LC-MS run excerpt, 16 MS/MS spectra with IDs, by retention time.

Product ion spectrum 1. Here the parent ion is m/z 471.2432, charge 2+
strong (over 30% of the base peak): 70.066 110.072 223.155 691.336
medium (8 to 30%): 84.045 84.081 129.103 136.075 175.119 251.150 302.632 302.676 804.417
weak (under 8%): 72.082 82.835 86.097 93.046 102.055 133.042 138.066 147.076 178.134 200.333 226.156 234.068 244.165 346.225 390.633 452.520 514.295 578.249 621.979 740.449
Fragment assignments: {"86.10": "L/I immonium", "110.07": "H immonium", "175.12": "y1", "223.16": "a2", "251.15": "b2", "346.23": "b3-H2O", "578.25": "y5", "691.34": "y6", "804.42": "y7"}
Peptide candidates:
  HILNSSDR (confidence 0.98)
Matched intensity: 53% | Backbone bonds with an ion: 4 of 7 | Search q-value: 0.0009 | Organism: Echinococcus multilocularis

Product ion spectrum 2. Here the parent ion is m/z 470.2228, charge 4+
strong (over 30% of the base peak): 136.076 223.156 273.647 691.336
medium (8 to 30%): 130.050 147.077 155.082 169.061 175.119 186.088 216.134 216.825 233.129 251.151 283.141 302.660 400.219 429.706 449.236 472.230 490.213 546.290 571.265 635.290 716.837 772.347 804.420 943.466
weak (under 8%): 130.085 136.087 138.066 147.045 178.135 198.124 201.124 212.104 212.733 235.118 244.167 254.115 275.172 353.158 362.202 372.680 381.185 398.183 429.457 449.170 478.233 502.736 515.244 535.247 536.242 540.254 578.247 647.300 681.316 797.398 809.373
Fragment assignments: {"130.05": "y1-NH3", "136.08": "Y immonium", "147.08": "y1", "155.08": "int(PG)", "186.09": "int(GQ)", "198.12": "int(SK-H2O)", "216.13": "int(SK)", "233.13": "a2", "235.12": "int(HP)", "273.65": "y5++", "275.17": "y2", "283.14": "int(PGQ)", "353.16": "int(ASGH)", "362.20": "y3", "398.18": "int(HPY)", "400.22": "int(PSSK)", "429.46": "y16++++", "429.71": "y16++++ M+1", "449.24": "y4", "472.23": "y8++", "478.23": "y13+++", "535.25": "b15+++", "546.29": "y5", "681.32": "y12++", "716.84": "y13++", "772.35": "y14-NH3++", "809.37": "y15++", "943.47": "y8"}
Peptide candidates:
  YPGQASGHHPYHPSSKQ (confidence 0.99)
Matched intensity: 57% | Backbone bonds with an ion: 10 of 16 | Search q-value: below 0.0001 | Organism: Echinococcus multilocularis

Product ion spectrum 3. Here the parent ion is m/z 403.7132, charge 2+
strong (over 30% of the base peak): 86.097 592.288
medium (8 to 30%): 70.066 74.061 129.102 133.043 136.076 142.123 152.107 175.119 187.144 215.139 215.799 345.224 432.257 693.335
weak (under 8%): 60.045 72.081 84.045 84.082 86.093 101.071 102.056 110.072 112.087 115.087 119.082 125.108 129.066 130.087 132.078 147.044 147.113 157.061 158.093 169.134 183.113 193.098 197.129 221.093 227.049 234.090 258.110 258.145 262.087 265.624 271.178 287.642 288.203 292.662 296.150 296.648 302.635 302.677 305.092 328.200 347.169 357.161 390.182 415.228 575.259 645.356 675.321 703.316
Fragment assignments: {"60.05": "S immonium", "74.06": "T immonium", "86.10": "L/I immonium", "112.09": "R-NH3 immonium", "133.04": "C(cam) immonium", "158.09": "y1-NH3", "175.12": "y1", "187.14": "a2", "197.13": "b2-H2O", "215.14": "b2", "234.09": "int(TC(cam)-CO)", "258.15": "int(SGL)", "262.09": "int(TC(cam))", "271.18": "y2-NH3", "287.64": "y5-H2O++", "288.20": "y2", "296.65": "y5++", "305.09": "int(C(cam)SG)", "328.20": "y3-NH3", "345.22": "y3", "347.17": "y6++", "357.16": "b3-H2O", "415.23": "y4-NH3", "432.26": "y4", "575.26": "y5-NH3", "592.29": "y5", "675.32": "y6-H2O", "693.34": "y6"}
Peptide candidates:
  LTC(cam)SGLR (confidence 0.99)
Matched intensity: 65% | Backbone bonds with an ion: 6 of 6 | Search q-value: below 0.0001 | Organism: Echinococcus multilocularis

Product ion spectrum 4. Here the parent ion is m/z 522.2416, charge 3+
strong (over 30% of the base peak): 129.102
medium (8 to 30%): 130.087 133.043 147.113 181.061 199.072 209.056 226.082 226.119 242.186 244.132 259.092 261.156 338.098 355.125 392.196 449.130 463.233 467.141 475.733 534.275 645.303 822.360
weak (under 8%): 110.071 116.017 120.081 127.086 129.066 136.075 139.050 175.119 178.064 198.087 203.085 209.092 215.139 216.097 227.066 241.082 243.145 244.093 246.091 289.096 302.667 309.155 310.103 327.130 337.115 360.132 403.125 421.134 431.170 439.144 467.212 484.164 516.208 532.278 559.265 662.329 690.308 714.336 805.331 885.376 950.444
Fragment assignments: {"129.10": "y1-H2O", "130.09": "y1-NH3", "133.04": "C(cam) immonium", "147.11": "y1", "203.09": "int(AM)", "216.10": "a2", "226.08": "b2-H2O", "227.07": "b2-NH3", "241.08": "int(EE-H2O)", "242.19": "int(LK)", "243.15": "y2-H2O", "244.09": "b2", "244.13": "y2-NH3", "246.09": "int(MN)", "259.09": "int(EE)", "261.16": "y2", "289.10": "int(C(cam)Q)", "355.13": "b3-H2O", "360.13": "int(C(cam)QA)", "392.20": "y3", "431.17": "int(C(cam)QAA)", "463.23": "y4", "475.73": "y8++", "484.16": "b4-H2O", "532.28": "y9++", "534.28": "y5", "645.30": "y6-NH3", "662.33": "y6", "805.33": "y7-NH3", "822.36": "y7", "885.38": "b7-H2O"}
Peptide candidates:
  ENEELKC(cam)QAAMNK (confidence 0.99)
Matched intensity: 66% | Backbone bonds with an ion: 10 of 12 | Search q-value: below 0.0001 | Organism: Echinococcus multilocularis

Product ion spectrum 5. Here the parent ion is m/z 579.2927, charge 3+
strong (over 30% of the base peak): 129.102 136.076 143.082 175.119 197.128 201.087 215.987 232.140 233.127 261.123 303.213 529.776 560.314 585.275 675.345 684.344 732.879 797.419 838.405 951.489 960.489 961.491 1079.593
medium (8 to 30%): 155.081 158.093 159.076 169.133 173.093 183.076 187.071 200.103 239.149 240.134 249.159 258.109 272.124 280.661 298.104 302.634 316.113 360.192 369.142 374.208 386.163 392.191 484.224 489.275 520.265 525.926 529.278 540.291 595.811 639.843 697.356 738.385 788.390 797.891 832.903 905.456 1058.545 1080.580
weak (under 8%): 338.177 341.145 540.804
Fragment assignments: {"136.08": "Y immonium", "143.08": "b2", "158.09": "y1-NH3", "159.08": "int(AD-CO)", "173.09": "int(AE-CO)", "175.12": "y1", "183.08": "int(AE-H2O)", "187.07": "int(AD)", "200.10": "int(AQ)", "201.09": "int(AE)", "258.11": "int(ADA)", "272.12": "b3", "280.66": "y5++", "298.10": "int(EAD-H2O)", "303.21": "y2", "316.11": "int(EAD)", "338.18": "y6++", "489.28": "y4", "540.29": "y9++", "560.31": "y5", "595.81": "y10-NH3++", "639.84": "y11++", "675.35": "y6", "697.36": "y12++", "732.88": "y13++", "788.39": "y14-H2O++", "838.41": "y7", "951.49": "y8", "1079.59": "y9"}
Peptide candidates:
  AAEADAQKLYDAGEKR (confidence 0.99)
Matched intensity: 51% | Backbone bonds with an ion: 12 of 15 | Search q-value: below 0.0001 | Organism: Echinococcus multilocularis

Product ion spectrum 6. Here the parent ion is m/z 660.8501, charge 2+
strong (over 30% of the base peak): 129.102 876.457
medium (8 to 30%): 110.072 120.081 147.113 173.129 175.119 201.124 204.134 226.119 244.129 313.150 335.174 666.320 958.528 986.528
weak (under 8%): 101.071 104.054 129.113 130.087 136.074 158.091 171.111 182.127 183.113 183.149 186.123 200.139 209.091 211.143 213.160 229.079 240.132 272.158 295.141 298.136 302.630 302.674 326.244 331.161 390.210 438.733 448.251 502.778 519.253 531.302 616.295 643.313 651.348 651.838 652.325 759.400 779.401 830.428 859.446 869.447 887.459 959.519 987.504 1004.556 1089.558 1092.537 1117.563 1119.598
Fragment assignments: {"104.05": "M immonium", "129.10": "y1-H2O", "129.11": "R immonium", "130.09": "y1-NH3", "147.11": "y1", "186.12": "y2-H2O", "204.13": "y2", "226.12": "b3-H2O", "244.13": "b3", "335.17": "y3", "869.45": "b9-H2O", "887.46": "b9", "958.53": "a10", "986.53": "b10", "1117.56": "b11"}
Peptide candidates:
  SGVREVTASVMGK (confidence 0.90)
Matched intensity: 41% | Backbone bonds with an ion: 5 of 12 | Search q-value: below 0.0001 | Organism: Echinococcus multilocularis

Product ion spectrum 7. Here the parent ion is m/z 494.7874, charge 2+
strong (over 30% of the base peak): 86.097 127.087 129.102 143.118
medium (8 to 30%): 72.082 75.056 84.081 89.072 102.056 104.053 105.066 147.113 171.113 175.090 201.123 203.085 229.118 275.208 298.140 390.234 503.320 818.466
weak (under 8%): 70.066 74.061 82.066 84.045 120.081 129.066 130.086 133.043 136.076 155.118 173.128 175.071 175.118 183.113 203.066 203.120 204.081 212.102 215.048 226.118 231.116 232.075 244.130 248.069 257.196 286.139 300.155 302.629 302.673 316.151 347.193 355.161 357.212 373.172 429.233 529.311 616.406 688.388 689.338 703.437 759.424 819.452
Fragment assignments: {"84.08": "K-NH3 immonium", "86.10": "L/I immonium", "129.10": "y1-H2O", "130.09": "y1-NH3", "143.12": "a2", "147.11": "y1", "171.11": "b2", "173.13": "int(SI-CO)", "175.07": "int(DS-CO)", "183.11": "int(SI-H2O)", "201.12": "int(SI)", "203.07": "int(DS)", "229.12": "int(ID)", "244.13": "int(DK)", "257.20": "y2-H2O", "275.21": "y2", "286.14": "b3", "298.14": "int(IDS-H2O)", "316.15": "int(IDS)", "355.16": "b4-H2O", "357.21": "int(IDK)", "373.17": "b4", "390.23": "y3", "429.23": "int(IDSI)", "503.32": "y4", "616.41": "y5", "703.44": "y6", "818.47": "y7"}
Peptide candidates:
  GIDSIIDKK (confidence 0.99)
Matched intensity: 61% | Backbone bonds with an ion: 7 of 8 | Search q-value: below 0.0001 | Organism: Echinococcus multilocularis

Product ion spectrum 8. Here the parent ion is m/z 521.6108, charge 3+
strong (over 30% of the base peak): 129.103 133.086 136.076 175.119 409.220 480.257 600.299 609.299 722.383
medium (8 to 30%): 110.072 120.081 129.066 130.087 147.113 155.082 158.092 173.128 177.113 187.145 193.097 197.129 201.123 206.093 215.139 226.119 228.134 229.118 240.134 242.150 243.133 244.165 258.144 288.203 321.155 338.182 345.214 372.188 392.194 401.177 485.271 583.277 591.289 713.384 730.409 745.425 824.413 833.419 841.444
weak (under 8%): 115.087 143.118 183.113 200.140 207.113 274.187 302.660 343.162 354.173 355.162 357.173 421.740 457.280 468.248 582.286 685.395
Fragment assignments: {"136.08": "Y immonium", "158.09": "y1-NH3", "175.12": "y1", "200.14": "int(NI-CO)", "201.12": "int(ID-CO)", "215.14": "int(LE-CO)", "228.13": "int(NI)", "229.12": "int(ID)", "240.13": "b2-H2O", "242.15": "int(LQ)", "243.13": "int(LE)", "258.14": "b2", "321.16": "y2-NH3", "338.18": "y2", "343.16": "int(NID)", "354.17": "b3-H2O", "355.16": "b3-NH3", "372.19": "b3", "392.19": "y3-NH3", "409.22": "y3", "457.28": "a4", "468.25": "b4-NH3", "480.26": "y4", "485.27": "b4", "582.29": "b5-H2O", "583.28": "b5-NH3", "591.29": "y5-H2O", "600.30": "b5", "609.30": "y5", "713.38": "b6", "722.38": "y6", "824.41": "b7-NH3", "833.42": "y7-NH3", "841.44": "b7"}
Peptide candidates:
  KENIDLQLEAAYR (confidence 0.99)
Matched intensity: 65% | Backbone bonds with an ion: 11 of 12 | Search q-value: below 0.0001 | Organism: Echinococcus multilocularis

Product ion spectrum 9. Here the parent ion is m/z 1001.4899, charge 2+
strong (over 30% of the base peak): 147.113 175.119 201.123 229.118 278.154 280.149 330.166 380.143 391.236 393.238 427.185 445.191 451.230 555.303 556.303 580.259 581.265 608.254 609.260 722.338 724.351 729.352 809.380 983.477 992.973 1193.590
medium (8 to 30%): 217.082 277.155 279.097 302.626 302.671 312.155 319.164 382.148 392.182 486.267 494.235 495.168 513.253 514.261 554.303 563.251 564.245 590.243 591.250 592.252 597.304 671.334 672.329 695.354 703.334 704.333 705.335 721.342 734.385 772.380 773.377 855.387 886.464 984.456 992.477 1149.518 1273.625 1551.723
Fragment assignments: {"175.12": "y1", "451.23": "y3", "486.27": "b4", "597.30": "b10++", "729.35": "b6", "809.38": "y7", "992.48": "precursor-H2O++", "992.97": "precursor-NH3++", "1193.59": "b10", "1273.63": "y11"}
Peptide candidates:
  RSLEQDVIHDVSGDFER (confidence 0.90)
Matched intensity: 18% | Backbone bonds with an ion: 5 of 16 | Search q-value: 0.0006 | Organism: Echinococcus multilocularis

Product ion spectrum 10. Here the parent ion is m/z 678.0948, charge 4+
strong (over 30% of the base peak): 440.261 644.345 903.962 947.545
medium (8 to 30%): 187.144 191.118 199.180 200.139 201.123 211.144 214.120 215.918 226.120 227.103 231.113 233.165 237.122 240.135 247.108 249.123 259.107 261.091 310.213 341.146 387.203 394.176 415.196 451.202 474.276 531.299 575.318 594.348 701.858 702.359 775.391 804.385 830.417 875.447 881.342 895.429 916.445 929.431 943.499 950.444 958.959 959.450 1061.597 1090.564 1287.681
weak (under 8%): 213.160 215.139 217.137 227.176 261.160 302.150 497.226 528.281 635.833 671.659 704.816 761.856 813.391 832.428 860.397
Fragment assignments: {"249.12": "a2", "259.11": "b2-H2O", "341.15": "int(PEN)", "415.20": "b4-H2O", "474.28": "y7++", "528.28": "b5-H2O", "531.30": "y8++", "635.83": "y10-NH3++", "644.35": "y10++", "701.86": "y11++", "775.39": "y12++", "804.39": "b8", "875.45": "y14++", "903.96": "y15++", "947.55": "y7", "1061.60": "y8", "1287.68": "y10"}
Peptide candidates:
  EFGVLSGNVGSLFDPENPQKYQKR (confidence 0.90)
Matched intensity: 38% | Backbone bonds with an ion: 8 of 23 | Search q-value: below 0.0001 | Organism: Echinococcus multilocularis
Another precursor seems to contribute: YTFLQFDPAPR (2+), giving y4 440.26, y6 702.36, y7 830.42, y8 943.50, y9 1090.56

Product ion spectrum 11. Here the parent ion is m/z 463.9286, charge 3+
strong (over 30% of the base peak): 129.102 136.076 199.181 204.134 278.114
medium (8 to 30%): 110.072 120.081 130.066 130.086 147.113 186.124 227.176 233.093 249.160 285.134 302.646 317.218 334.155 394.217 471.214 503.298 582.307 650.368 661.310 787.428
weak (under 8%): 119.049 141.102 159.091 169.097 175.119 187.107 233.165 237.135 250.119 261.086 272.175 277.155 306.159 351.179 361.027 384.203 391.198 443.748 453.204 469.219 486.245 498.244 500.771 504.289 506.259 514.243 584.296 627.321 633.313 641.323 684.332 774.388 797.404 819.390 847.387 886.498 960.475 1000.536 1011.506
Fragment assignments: {"110.07": "H immonium", "120.08": "F immonium", "129.10": "y1-H2O", "130.09": "y1-NH3", "136.08": "Y immonium", "147.11": "y1", "159.09": "W immonium", "186.12": "y2-H2O", "187.11": "y2-NH3", "199.18": "a2", "204.13": "y2", "227.18": "b2", "237.14": "int(VH)", "249.16": "int(LY-CO)", "250.12": "int(YN-CO)", "277.16": "int(LY)", "278.11": "int(YN)", "285.13": "int(HF)", "306.16": "int(FW-CO)", "317.22": "y3", "334.16": "int(FW)", "351.18": "int(NVH)", "384.20": "int(VHF)", "391.20": "int(LYN)", "394.22": "y6++", "443.75": "y7++", "471.21": "int(HFW)", "498.24": "int(NVHF)", "500.77": "y8++", "503.30": "y4", "504.29": "b4", "514.24": "int(YNVH)", "582.31": "y9++", "584.30": "int(HFWI)", "650.37": "y5", "787.43": "y6", "886.50": "y7", "1000.54": "y8"}
Peptide candidates:
  LLYNVHFWIGK (confidence 0.99)
Matched intensity: 81% | Backbone bonds with an ion: 9 of 10 | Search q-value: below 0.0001

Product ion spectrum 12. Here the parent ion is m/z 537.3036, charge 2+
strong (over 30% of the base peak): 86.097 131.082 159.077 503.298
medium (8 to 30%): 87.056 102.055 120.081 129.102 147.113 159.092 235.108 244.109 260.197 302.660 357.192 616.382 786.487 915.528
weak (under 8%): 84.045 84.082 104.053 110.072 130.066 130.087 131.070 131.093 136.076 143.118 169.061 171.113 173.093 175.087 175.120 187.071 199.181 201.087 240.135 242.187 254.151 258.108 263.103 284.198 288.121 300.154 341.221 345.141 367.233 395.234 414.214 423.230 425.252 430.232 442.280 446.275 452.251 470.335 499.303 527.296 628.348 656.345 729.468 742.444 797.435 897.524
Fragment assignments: {"84.05": "E-H2O immonium", "84.08": "K-NH3 immonium", "86.10": "L/I immonium", "102.06": "E immonium", "129.10": "y1-H2O", "130.09": "y1-NH3", "131.08": "a2", "143.12": "int(GI-CO)", "147.11": "y1", "159.08": "b2", "159.09": "W immonium", "169.06": "int(EG-H2O)", "171.11": "int(GI)", "173.09": "int(AE-CO)", "187.07": "int(EG)", "201.09": "int(AE)", "242.19": "y2-H2O", "244.11": "int(GW)", "258.11": "int(AEG)", "260.20": "y2", "284.20": "int(GII)", "288.12": "b3", "300.15": "int(EGI)", "341.22": "int(GIIG)", "345.14": "b4", "357.19": "int(IGW)", "446.28": "y3", "503.30": "y4", "616.38": "y5", "729.47": "y6", "786.49": "y7", "897.52": "y8-H2O", "915.53": "y8"}
Peptide candidates:
  SAEGIIGWLK (confidence 0.99)
Matched intensity: 77% | Backbone bonds with an ion: 8 of 9 | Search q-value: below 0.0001 | Organism: Echinococcus multilocularis

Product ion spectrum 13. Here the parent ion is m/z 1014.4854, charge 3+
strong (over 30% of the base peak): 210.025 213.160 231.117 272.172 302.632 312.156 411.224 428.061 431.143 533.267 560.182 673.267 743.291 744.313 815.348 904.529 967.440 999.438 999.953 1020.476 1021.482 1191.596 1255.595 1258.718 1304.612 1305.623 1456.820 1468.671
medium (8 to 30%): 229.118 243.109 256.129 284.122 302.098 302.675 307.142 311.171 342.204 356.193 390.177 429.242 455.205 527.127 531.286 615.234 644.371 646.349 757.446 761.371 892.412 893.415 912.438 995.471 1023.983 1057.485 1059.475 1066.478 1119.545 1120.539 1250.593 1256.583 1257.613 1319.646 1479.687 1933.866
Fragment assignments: {"213.16": "b2", "272.17": "y2", "342.20": "b3", "356.19": "int(NQL)", "390.18": "int(FNQ)", "411.22": "b4-H2O", "429.24": "b4", "455.21": "int(PGYH)", "615.23": "int(PGYHC(cam))", "743.29": "int(PGYHC(cam)Q)", "912.44": "y8", "967.44": "y17-CH4SO++", "995.47": "y9-CH4SO", "999.44": "y17++", "1059.48": "y9", "1120.54": "b20-H2O++", "1191.60": "y11-CH4SO", "1250.59": "y21++", "1255.60": "y11", "1479.69": "y13-CH4SO"}
Peptide candidates:
  LVESLFNQLPGYHC(cam)QPVM(ox)GAMYAFPR (confidence 0.85)
Matched intensity: 36% | Backbone bonds with an ion: 9 of 25 | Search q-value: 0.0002 | Organism: Echinococcus multilocularis

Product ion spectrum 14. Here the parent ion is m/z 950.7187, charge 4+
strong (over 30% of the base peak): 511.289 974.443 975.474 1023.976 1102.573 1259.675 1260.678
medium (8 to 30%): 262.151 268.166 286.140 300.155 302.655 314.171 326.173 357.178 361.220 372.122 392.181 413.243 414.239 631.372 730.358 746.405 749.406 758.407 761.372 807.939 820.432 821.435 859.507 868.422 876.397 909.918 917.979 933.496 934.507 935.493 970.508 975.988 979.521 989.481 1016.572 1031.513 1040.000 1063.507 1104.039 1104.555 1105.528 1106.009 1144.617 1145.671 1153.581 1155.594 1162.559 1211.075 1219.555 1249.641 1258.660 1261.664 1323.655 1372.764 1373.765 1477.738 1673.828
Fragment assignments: {"357.18": "b6-NH3++", "392.18": "int(EVY)", "631.37": "y5", "730.36": "b6", "746.41": "y6", "909.92": "b15++", "917.98": "y15-H2O++", "970.51": "y8-NH3", "974.44": "b16++", "1023.98": "b17++", "1102.57": "y9", "1153.58": "y19-H2O++", "1219.56": "b20++", "1249.64": "y10", "1477.74": "y12"}
Peptide candidates:
  VHHELNQFC(cam)SSHTLQEVYIDLFDQIDENLKK (confidence 0.90)
Matched intensity: 25% | Backbone bonds with an ion: 10 of 30 | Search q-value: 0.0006 | Organism: Echinococcus multilocularis

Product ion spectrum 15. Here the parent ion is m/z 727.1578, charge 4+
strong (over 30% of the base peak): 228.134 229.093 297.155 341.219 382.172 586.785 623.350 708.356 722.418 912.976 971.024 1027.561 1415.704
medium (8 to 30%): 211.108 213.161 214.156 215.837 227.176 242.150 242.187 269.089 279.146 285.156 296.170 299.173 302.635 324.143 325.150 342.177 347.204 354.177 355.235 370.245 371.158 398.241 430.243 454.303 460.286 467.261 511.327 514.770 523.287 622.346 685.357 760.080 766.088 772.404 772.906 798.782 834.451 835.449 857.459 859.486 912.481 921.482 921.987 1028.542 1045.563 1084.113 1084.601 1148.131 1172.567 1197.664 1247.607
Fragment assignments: {"213.16": "int(IV)", "214.16": "int(QL-CO)", "227.18": "int(LL)", "228.13": "b3", "229.09": "int(GNG)", "242.15": "int(QL)", "242.19": "int(LK)", "285.16": "int(IGN)", "299.17": "int(QGL)", "324.14": "int(WH)", "325.15": "b4-NH3", "341.22": "int(IVQ)", "342.18": "b4", "347.20": "y3", "355.24": "int(QLL)", "371.16": "int(PASD)", "382.17": "b5-NH3", "398.24": "int(GIVQ)", "430.24": "y7++", "454.30": "int(IVQL)", "460.29": "y4", "514.77": "y8-NH3++", "523.29": "y8++", "623.35": "y5", "708.36": "y12++", "722.42": "y6", "772.40": "y13++", "772.91": "y13++ M+1", "798.78": "y21+++", "857.46": "y15++", "859.49": "y7", "912.48": "y16-H2O++", "912.98": "y16-NH3++", "921.48": "y16++", "921.99": "y16++ M+1", "971.02": "y17++", "1027.56": "y18++", "1028.54": "y8-NH3", "1045.56": "y8", "1084.11": "y19++", "1148.13": "y20++", "1197.66": "y21++", "1247.61": "y10", "1415.70": "y12"}
Peptide candidates:
  GIGNGIVQLLVQGLKPASDWHVYLTAR (confidence 0.99)
Matched intensity: 75% | Backbone bonds with an ion: 18 of 26 | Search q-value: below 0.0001 | Organism: Echinococcus multilocularis

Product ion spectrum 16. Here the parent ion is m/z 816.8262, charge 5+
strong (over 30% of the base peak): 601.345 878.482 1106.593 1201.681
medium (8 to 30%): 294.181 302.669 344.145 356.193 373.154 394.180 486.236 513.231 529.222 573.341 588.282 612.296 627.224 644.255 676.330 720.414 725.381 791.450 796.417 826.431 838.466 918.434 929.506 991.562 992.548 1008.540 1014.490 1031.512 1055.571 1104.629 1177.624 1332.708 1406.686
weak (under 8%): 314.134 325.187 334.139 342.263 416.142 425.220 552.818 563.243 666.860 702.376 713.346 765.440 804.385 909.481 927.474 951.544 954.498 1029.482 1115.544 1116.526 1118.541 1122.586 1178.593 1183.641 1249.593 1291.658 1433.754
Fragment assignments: {"314.13": "int(PDT)", "334.14": "b3", "356.19": "int(IQN)", "513.23": "int(PDTAQ)", "552.82": "y9++", "563.24": "b5", "601.35": "y10++", "612.30": "int(PDTAQV)", "666.86": "y11++", "676.33": "b6", "713.35": "int(PPEIFE)", "765.44": "y6", "796.42": "y14++", "804.39": "b7", "918.43": "b8", "1014.49": "b9-NH3", "1031.51": "b9", "1104.63": "y9", "1178.59": "b10", "1201.68": "y10", "1332.71": "y11", "1433.75": "y12"}
Peptide candidates:
  GFETQIQNIFSC(cam)LPDTAQVILLSATMPPEIFEITKK (confidence 0.90)
Matched intensity: 46% | Backbone bonds with an ion: 13 of 35 | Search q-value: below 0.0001 | Organism: Echinococcus multilocularis

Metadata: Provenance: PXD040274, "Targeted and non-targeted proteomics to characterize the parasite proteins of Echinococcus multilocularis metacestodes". This one is from Echinococcus multilocularis. Recorded for this sample: material: metacestode vesicle tissue; method: nanoLC C18, Q Exactive, data-dependent label-free. Proteolytic enzyme: trypsin. Precursor fragmentation: HCD.